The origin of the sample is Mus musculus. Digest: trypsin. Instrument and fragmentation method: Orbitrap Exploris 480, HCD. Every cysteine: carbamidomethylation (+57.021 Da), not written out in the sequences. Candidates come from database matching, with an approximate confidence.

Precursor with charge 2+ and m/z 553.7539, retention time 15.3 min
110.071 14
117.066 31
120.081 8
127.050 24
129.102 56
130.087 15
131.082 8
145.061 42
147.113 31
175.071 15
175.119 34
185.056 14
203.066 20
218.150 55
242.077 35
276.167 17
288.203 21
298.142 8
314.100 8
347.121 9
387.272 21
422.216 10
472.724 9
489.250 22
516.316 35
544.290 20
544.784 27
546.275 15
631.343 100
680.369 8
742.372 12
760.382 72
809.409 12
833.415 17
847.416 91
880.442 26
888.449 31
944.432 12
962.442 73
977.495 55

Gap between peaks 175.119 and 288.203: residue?
The spacing of 113.084 matches leucine or isoleucine (L/I), whose residue mass is 113.084.

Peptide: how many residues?
Residue count: 10.

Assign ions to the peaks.
a2 at 117.066, b2-H2O at 127.050, b2 at 145.061, int SD-CO at 175.071, y1 at 175.119, int SD-H2O at 185.056, int SD at 203.066, b3-H2O at 242.077, y2 at 288.203, b4 at 347.121, y3 at 387.272, y8-H2O++ at 472.724, y4 at 516.316, y5 at 631.343, y6-H2O at 742.372, y6 at 760.382, y7 at 847.416, y8-H2O at 944.432, y8 at 962.442

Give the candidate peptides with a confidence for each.
1. GSDSEDEVLR	very strong, 99%

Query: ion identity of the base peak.
The ion y5 accounts for m/z 631.343: the last 5 residues (DEVLR), charge 1+.

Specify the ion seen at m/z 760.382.
You are looking at y6 at m/z 760.382, which corresponds to the last 6 residues (EDEVLR), charge 1+.

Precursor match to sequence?
Computed m/z 553.7516, giving +4.1 ppm error.